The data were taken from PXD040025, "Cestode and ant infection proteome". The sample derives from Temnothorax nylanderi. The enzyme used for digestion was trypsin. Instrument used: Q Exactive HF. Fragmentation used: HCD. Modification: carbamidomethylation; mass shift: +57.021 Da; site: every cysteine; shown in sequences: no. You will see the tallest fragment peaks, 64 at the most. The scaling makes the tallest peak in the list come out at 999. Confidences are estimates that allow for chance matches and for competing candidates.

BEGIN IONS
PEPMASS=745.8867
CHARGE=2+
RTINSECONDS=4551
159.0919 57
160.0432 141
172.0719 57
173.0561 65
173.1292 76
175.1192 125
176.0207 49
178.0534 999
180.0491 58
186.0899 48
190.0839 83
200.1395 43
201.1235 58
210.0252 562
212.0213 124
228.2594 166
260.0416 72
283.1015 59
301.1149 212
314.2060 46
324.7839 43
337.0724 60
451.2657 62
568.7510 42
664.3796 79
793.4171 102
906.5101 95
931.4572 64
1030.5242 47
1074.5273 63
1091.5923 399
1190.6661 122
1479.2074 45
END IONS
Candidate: DGQVGQLENVYIR (0.99)
Formula: C64H103N19O22
Precursor mass error: +4.3 ppm
Bonds covered: 8 of 12
Neutral mass: 1489.759 Da
Matched peaks: 173.0561 [b2], 175.1192 [y1], 283.1015 [b3-H2O], 301.1149 [b3], 451.2657 [y3], 664.3796 [y5], 793.4171 [y6], 906.5101 [y7], 1091.5923 [y9], 1190.6661 [y10]